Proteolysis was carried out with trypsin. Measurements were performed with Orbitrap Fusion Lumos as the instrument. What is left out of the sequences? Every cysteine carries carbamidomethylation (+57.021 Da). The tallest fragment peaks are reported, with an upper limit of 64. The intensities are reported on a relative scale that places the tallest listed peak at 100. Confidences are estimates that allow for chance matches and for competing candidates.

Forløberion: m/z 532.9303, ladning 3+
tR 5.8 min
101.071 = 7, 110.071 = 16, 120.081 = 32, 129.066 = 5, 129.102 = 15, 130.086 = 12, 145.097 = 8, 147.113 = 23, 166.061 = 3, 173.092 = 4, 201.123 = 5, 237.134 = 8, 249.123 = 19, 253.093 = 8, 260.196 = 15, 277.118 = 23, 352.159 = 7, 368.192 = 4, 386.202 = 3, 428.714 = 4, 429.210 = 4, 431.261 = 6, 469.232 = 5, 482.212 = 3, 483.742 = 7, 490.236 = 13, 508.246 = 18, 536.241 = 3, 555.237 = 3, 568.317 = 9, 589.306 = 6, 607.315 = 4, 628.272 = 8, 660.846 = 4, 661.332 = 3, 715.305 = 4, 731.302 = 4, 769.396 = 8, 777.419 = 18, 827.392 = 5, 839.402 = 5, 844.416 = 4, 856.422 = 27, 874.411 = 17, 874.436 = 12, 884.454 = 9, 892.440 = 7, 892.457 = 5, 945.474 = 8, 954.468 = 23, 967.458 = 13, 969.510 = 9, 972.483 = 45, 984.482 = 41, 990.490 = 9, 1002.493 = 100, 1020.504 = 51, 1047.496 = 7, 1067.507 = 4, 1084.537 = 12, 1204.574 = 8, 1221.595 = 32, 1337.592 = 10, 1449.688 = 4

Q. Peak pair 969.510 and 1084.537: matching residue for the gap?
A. The match is aspartate (D): gap 115.027, residue mass 115.027.

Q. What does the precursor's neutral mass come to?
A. That works out to 1595.769 Da: (m/z − 1.00728) × 3.

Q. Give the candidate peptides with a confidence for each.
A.
  FEVHDISSNHNGLK (99%)

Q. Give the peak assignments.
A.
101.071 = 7 n/a, 110.071 = 16 immonium H, 120.081 = 32 immonium F, 129.066 = 5 n/a, 129.102 = 15 y1-H2O, 130.086 = 12 y1-NH3, 145.097 = 8 n/a, 147.113 = 23 y1, 166.061 = 3 n/a, 173.092 = 4 n/a, 201.123 = 5 n/a, 237.134 = 8 n/a, 249.123 = 19 a2, 253.093 = 8 n/a, 260.196 = 15 y2, 277.118 = 23 b2, 352.159 = 7 internal VHD, 368.192 = 4 n/a, 386.202 = 3 n/a, 428.714 = 4 y8++, 429.210 = 4 n/a, 431.261 = 6 y4, 469.232 = 5 n/a, 482.212 = 3 n/a, 483.742 = 7 n/a, 490.236 = 13 n/a, 508.246 = 18 n/a, 536.241 = 3 n/a, 555.237 = 3 n/a, 568.317 = 9 y5, 589.306 = 6 n/a, 607.315 = 4 n/a, 628.272 = 8 b5, 660.846 = 4 n/a, 661.332 = 3 n/a, 715.305 = 4 n/a, 731.302 = 4 n/a, 769.396 = 8 y7, 777.419 = 18 n/a, 827.392 = 5 n/a, 839.402 = 5 y8-NH3, 844.416 = 4 n/a, 856.422 = 27 y8, 874.411 = 17 n/a, 874.436 = 12 n/a, 884.454 = 9 n/a, 892.440 = 7 n/a, 892.457 = 5 n/a, 945.474 = 8 n/a, 954.468 = 23 n/a, 967.458 = 13 n/a, 969.510 = 9 y9, 972.483 = 45 n/a, 984.482 = 41 n/a, 990.490 = 9 n/a, 1002.493 = 100 n/a, 1020.504 = 51 n/a, 1047.496 = 7 n/a, 1067.507 = 4 y10-NH3, 1084.537 = 12 y10, 1204.574 = 8 y11-NH3, 1221.595 = 32 y11, 1337.592 = 10 b12, 1449.688 = 4 n/a